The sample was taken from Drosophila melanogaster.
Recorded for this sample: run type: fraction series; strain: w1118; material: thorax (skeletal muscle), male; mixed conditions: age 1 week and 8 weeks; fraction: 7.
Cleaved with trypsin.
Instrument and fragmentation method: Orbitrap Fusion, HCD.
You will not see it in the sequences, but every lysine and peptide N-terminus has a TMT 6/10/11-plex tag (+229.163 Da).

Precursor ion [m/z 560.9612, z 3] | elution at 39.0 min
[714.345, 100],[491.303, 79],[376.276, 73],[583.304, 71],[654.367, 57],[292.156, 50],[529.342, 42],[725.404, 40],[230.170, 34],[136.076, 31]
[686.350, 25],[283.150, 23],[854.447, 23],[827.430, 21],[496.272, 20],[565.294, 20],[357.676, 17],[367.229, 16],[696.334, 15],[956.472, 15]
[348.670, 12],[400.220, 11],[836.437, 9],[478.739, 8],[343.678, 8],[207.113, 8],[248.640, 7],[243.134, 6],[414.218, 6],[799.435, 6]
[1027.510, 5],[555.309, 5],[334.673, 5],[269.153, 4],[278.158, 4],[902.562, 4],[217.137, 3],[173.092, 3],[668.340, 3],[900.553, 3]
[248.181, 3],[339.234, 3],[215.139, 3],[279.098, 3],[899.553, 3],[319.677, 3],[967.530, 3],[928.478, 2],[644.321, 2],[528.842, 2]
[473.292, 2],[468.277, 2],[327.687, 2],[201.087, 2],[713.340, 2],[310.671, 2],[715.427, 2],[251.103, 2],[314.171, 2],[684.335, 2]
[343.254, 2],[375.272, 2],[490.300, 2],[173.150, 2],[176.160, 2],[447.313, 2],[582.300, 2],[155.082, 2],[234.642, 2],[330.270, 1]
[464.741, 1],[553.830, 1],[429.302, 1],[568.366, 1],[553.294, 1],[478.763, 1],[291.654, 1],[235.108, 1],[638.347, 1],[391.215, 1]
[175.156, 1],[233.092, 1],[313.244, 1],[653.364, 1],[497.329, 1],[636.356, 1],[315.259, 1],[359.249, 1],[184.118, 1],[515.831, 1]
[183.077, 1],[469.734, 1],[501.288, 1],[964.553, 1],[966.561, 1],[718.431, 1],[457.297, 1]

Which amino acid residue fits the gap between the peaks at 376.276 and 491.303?
The separation is 115.027, consistent with aspartate (D) at residue mass 115.027.

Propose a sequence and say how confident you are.
HESMIEAYDK
Certainty: 99%

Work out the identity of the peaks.
Y immonium = 136.076, internal EA-CO = 173.092, internal EA-H2O = 183.077, b1 2+ = 184.118, internal EA = 201.087, internal AY-CO = 207.113, internal IE-CO = 215.139, cleaved tag = 230.170, internal AY = 235.108, internal IE = 243.134, b2 2+ = 248.640, internal YD-CO = 251.103, internal YD = 279.098, b3-H2O 2+ = 283.150, b3 2+ = 292.156, internal IEA = 314.171, y3 2+ = 327.687, a1 = 339.234, b4-H2O 2+ = 348.670, b4 2+ = 357.676, y1-NH3 = 359.249, b1 = 367.229, y1 = 376.276, b5 2+ = 414.218, a2 = 468.277, b6-H2O 2+ = 469.734, y2-H2O = 473.292, b6 2+ = 478.739, y2 = 491.303, b2 = 496.272, a3 = 555.309, b3-H2O = 565.294, b3 = 583.304, y3-H2O = 636.356, y3 = 654.367, a4 = 686.350, b4-H2O = 696.334, b4 = 714.345, y4 = 725.404, a5 = 799.435, b5 = 827.430, y5-H2O = 836.437, y5 = 854.447, a6 = 928.478, b6 = 956.472, y6 = 967.530, b7 = 1027.510

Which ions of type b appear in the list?
b1, b2, b3, b4, b5, b6 and b7.

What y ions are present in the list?
y1, y2, y3, y4, y5 and y6.

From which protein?
dihydropyrimidinase (CRMP, Q8IPQ2), residues 120 to 129; number of other genes with the same peptide: 1.